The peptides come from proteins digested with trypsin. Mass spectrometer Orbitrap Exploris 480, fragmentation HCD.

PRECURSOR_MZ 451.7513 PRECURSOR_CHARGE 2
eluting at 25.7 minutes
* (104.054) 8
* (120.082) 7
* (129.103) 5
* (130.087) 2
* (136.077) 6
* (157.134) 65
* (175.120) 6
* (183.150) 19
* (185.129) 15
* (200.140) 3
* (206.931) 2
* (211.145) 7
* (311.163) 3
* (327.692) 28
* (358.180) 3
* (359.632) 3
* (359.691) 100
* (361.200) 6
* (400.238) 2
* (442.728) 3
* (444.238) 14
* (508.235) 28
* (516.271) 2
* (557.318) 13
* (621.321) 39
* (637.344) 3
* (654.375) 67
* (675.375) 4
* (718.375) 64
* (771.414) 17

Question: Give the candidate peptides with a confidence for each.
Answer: ALPLM[Oxidation]WR (very high, 99%)

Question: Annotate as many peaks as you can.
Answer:
ion	m/z
y1 +R	175.120
y2 +W	361.200
y3 +M[Oxidation]	508.235
y4 +L	621.321
y4^2	311.163
y5 +P	718.375
y5^2	359.691
b2 +AL	185.129
y3-CH4SO	444.238
y4-CH4SO	557.318
y5-CH4SO	654.375
y5-CH4SO^2	327.692
a2	157.134
int(LP-CO)	183.150
int(LP)	211.145
int(PLM[Oxidation])	358.180
M immonium	104.054